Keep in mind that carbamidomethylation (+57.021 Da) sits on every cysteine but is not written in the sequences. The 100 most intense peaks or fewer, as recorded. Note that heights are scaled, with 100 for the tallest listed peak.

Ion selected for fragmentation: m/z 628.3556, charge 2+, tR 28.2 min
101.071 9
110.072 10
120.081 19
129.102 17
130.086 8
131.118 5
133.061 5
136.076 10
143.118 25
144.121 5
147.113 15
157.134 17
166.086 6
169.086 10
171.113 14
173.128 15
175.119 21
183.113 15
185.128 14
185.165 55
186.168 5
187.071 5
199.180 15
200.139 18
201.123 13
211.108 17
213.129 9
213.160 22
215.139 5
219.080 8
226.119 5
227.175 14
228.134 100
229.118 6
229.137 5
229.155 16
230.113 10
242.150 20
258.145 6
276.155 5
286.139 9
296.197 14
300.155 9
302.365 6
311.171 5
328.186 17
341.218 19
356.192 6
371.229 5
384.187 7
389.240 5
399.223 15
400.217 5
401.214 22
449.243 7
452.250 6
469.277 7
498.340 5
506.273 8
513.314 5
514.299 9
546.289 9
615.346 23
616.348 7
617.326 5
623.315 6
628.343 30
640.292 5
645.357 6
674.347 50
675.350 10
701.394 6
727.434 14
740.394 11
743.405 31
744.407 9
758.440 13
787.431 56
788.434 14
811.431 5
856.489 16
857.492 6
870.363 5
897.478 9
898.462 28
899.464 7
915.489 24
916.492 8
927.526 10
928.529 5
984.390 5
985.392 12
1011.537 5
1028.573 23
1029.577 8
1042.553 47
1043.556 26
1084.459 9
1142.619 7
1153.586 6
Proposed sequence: LNIQLGNNLEK
Est. probability: 99%
Other candidates: nothing close
PTMs: none | Molecular formula: C54H94N16O18 | Monoisotopic mass: 1254.6932 Da | Precursor error: +2.7 ppm | Intensity explained: 38% | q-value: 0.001 | Protein match: Aspartyl/glutamyl-tRNA(Asn/Gln) amidotransferase subunit B (gatB, Q5ZUQ6) | Residues the ladder does not order: none
Fragment matches: 101.071 is imm. Q; 129.102 is y1-H2O; 130.086 is y1-NH3; 147.113 is y1; 200.139 is a2; 211.108 is b2-NH3; 228.134 is b2; 229.137 is b2 M+1; 258.145 is y2-H2O; 276.155 is y2; 341.218 is b3; 356.192 is int NIQ; 371.229 is y3-H2O; 389.240 is y3; 449.243 is y8-H2O++; 452.250 is b4-NH3; 469.277 is b4; 506.273 is y9-NH3++; 617.326 is y5; 674.347 is y6; 675.350 is y6 M+1; 787.431 is y7; 788.434 is y7 M+1; 897.478 is y8-H2O; 898.462 is y8-NH3; 899.464 is y8-NH3 M+1; 915.489 is y8; 916.492 is y8 M+1; 1011.537 is y9-NH3; 1028.573 is y9; 1029.577 is y9 M+1; 1142.619 is y10

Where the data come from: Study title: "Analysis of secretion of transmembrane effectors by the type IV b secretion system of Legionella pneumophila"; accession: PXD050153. Taxonomy: Legionella pneumophila. The peptides result from digestion with trypsin. The peptide ions were fragmented by HCD; the mass spectrometer was Q Exactive.